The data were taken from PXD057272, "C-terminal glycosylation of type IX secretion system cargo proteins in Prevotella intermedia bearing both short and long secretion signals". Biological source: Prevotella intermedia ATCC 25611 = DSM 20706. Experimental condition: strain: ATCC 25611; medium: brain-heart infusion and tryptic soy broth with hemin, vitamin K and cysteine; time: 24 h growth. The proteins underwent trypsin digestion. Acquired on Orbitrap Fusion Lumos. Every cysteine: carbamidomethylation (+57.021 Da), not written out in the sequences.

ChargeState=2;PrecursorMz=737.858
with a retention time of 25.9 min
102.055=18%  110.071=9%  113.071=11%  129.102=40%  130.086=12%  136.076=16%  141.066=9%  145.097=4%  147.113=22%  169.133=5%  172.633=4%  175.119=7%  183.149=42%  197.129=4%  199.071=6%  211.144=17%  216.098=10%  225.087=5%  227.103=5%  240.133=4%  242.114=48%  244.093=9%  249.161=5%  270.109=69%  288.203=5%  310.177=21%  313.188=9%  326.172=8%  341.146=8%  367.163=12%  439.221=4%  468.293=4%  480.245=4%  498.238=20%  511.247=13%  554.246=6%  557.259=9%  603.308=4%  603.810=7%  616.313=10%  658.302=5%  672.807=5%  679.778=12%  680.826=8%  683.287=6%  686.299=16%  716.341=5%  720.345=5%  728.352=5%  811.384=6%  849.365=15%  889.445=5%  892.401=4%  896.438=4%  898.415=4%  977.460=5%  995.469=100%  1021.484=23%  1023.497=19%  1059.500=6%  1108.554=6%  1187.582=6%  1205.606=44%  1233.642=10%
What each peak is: y1 at 147.113 | y2 at 310.177 | y3 at 439.221 | y4 at 554.246 | y5 at 683.287 | y6 at 811.384 | y7 at 898.415 | y8 at 995.469 | y8²⁺ at 498.238 | y9 at 1108.554 | y10 at 1205.606 | y10²⁺ at 603.308 | b1 at 141.066 | b2 at 270.109 | b3 at 367.163 | b4 at 480.245 | y1-H2O at 129.102 | y1-NH3 at 130.086 | y8-H2O at 977.460 | a1 at 113.071 | a2 at 242.114 | internal PI-CO at 183.149 | internal PI at 211.144 | internal EP at 227.103 | internal PSK at 313.188 | internal PSKED at 557.259 | internal PSKEDE at 686.299 | E immonium at 102.055 | Y immonium at 136.076
Ranking:
1. [Delta:H(2)C(2)]-NEPIPSKEDEYK | 85%
2. another sequence or form | 15%
Modifications: an acetaldehyde adduct on the N-terminus
Theoretical neutral mass: 1473.6987 Da
Bond coverage: 11 of 11
Measured neutral mass: 1473.701 Da